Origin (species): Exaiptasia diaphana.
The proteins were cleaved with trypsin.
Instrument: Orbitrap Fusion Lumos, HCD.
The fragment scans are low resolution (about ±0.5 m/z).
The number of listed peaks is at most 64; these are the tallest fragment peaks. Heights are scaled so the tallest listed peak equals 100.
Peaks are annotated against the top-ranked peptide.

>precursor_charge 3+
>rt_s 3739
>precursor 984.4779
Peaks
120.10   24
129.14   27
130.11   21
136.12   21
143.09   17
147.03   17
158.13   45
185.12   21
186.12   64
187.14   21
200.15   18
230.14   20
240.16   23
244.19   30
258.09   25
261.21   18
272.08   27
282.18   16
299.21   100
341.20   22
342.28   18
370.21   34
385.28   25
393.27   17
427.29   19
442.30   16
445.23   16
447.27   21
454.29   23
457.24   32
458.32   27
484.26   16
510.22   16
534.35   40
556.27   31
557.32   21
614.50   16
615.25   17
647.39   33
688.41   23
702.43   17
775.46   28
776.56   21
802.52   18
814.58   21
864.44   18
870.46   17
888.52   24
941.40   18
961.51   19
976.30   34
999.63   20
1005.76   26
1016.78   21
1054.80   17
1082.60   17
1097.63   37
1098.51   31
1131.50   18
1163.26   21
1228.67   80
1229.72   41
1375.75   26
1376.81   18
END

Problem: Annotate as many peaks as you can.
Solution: {"y1+": 147.03, "y2+": 261.21, "y4+": 447.27, "y5+": 534.35, "y6+": 647.39, "y7+": 775.46, "y8+": 888.52, "y10+": 1131.50, "y11+": 1228.67, "y12+": 1375.75, "y12++": 688.41, "y17++": 1005.76, "y20++": 1163.26, "b2+": 186.12, "b3+": 299.21, "b4+": 370.21, "y1-H2O+": 129.14, "y2-NH3+": 244.19, "y8-H2O+": 870.46, "b3-NH3+": 282.18, "a2+": 158.13, "Imm-F": 120.10, "Imm-Y": 136.12, "y11+ isotope": 1229.72, "y12+ isotope": 1376.81}

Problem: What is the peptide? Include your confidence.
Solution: NALAQETDVELYNDFPDQIKLSGENK
How sure: very strong

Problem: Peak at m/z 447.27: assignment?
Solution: The ion y4+ gives the peak at m/z 447.27; it corresponds to the last 4 residues (GENK), charge 1+.

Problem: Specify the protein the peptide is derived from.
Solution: Rab7 (Q6EIK7), residues 172 to 197.

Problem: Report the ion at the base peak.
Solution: m/z 299.21 = b3+; the first 3 residues (NAL), charge 1+.